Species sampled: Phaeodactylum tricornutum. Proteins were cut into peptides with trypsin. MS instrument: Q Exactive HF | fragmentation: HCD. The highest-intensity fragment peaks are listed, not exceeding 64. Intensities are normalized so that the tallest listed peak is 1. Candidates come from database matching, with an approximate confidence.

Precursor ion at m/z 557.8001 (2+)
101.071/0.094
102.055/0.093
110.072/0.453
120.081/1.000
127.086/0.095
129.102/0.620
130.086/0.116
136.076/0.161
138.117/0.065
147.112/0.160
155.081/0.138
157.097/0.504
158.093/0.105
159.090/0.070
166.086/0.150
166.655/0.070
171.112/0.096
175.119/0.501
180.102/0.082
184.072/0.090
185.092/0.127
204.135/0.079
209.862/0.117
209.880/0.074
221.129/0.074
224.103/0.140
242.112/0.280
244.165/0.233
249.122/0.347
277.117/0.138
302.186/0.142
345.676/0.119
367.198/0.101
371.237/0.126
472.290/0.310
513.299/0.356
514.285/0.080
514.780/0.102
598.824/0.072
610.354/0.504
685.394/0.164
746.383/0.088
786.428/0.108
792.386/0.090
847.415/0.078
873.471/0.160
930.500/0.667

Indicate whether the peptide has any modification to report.
No modification to report.

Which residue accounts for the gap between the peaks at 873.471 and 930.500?
gap=57.029; residue=glycine (G); residue mass=57.021

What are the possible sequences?
SPGSTNVTPVR
Probability: 0.90

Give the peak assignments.
157.097 a2 | 158.093 y1-NH3 | 175.119 y1 | 185.092 b2 | 224.103 b3-H2O | 242.112 b3 | 371.237 y3 | 472.290 y4 | 514.285 y10(2+) | 685.394 y6 | 873.471 y8 | 930.500 y9